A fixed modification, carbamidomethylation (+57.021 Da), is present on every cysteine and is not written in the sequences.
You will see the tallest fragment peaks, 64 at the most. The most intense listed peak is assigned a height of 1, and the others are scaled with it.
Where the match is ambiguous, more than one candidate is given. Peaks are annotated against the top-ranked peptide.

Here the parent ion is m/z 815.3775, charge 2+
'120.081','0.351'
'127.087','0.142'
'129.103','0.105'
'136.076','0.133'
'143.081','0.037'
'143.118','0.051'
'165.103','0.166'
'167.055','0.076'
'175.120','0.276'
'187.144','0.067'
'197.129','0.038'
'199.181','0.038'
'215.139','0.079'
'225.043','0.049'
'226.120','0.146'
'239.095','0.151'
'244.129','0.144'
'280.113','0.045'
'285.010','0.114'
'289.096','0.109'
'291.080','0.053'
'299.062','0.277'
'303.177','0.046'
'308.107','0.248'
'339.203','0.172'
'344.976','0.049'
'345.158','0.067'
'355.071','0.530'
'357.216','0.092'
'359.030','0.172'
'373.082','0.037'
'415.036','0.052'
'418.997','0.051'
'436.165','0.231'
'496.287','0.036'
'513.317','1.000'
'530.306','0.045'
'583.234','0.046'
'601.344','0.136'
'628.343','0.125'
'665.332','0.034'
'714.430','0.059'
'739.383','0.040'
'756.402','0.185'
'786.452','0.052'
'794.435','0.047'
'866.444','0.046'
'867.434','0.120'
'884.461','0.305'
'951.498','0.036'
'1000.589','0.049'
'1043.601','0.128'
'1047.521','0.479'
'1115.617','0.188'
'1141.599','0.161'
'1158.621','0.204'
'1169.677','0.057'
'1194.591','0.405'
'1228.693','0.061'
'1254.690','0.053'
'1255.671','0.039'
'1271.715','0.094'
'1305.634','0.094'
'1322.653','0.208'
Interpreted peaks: 175.120 = y1+, 303.177 = y2+, 513.317 = y4+, 628.343 = y5+, 756.402 = y6+, 884.461 = y7+, 1047.521 = y8+, 1194.591 = y9+, 1322.653 = y10+, 308.107 = b2+, 436.165 = b3+, 583.234 = b4+, 496.287 = y4-NH3+, 739.383 = y6-NH3+, 866.444 = y7-H2O+, 867.434 = y7-NH3+, 1305.634 = y10-NH3+, 280.113 = a2+, 289.096 = int CQ, 339.203 = int PLQ, 120.081 = immonium F, 136.076 = immonium Y
Call: FCQFYQQDPLQR (0.99)
Mods: only the fixed ones
Molecular formula: C73H104N20O21S
Precursor mass error: -0.1 ppm
Matched intensity: 53%
Backbone bonds with an ion: 9 of 11
Protein: Mlc titration factor A (mtfA, A0A330G9Y5)
Position in protein: 238-249
Taxon: Enterobacter cloacae
Measured neutral mass: 1628.740 Da
Residues the ladder does not order: F1-C2, P9-L10

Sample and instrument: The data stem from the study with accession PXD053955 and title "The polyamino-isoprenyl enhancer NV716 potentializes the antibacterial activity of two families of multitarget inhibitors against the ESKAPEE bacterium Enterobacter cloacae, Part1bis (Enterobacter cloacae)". The sample derives from Enterobacter cloacae. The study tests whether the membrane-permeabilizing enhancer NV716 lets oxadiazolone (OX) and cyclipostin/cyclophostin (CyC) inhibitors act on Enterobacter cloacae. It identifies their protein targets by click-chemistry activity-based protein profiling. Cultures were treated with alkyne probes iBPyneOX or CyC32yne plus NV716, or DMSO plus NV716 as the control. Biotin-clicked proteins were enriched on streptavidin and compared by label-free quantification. Sample details: strain: ATCC 23355; material: cell lysate; extract: streptavidin enrichment of click-labelled proteins. Proteolytic enzyme: trypsin. Acquisition was done on Q Exactive Plus. Multiply charged fragments may be listed at their singly charged m/z, since the data were charge-deconvoluted.